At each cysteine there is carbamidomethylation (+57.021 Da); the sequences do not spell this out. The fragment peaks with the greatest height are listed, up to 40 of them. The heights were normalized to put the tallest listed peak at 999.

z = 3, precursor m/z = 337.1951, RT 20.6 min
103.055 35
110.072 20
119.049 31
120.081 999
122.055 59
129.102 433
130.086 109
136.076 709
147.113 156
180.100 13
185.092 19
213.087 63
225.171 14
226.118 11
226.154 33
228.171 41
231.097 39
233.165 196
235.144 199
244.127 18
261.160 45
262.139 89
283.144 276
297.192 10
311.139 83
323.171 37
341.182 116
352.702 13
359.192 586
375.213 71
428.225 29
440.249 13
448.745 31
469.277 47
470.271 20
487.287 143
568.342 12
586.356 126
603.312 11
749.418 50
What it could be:
1. LFYVKPDK (confidence 0.99)
Molecular formula: C50H76N10O12; Calculated monoisotopic mass: 1008.5644 Da; Mass error: -0.9 ppm; Share of listed intensity explained: 93%; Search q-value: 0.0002; Residues the ladder does not order: none
Explained peaks: 120.081: Imm-F, 136.076: Imm-Y, 359.192: y3, 129.102: y1-18, 283.144: int FY-28, 235.144: y4-18^2, 233.165: a2, 147.113: y1, 487.287: y4, 586.356: y5, 341.182: y3-18, 130.086: y1-17, 262.139: y2, 311.139: int FY, 375.213: y6^2, 213.087: int PD, 749.418: y6, 469.277: y4-18, 261.160: b2, 228.171: int VK, 226.154: int KP, 448.745: y7^2, 185.092: int PD-28, 244.127: y2-18, 180.100: y3^2, 440.249: int VKPD, 568.342: y5-18

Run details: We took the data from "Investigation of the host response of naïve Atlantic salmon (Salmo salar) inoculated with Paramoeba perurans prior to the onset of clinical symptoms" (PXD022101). Species of origin: Salmo salar. Naive Atlantic salmon were challenged with the amoeba Paramoeba perurans, the cause of amoebic gill disease, and gill and serum were sampled from unchallenged controls and at 2, 3, 4, 7, 9, 11 and 14 days post-inoculation (four fish per timepoint). Label-free proteomics compared each timepoint with naive controls to characterise the early host immune response. This deposit holds serum runs only. Sample conditions: material: blood serum. For digestion, trypsin was used. How were the spectra acquired? On Q Exactive, using HCD.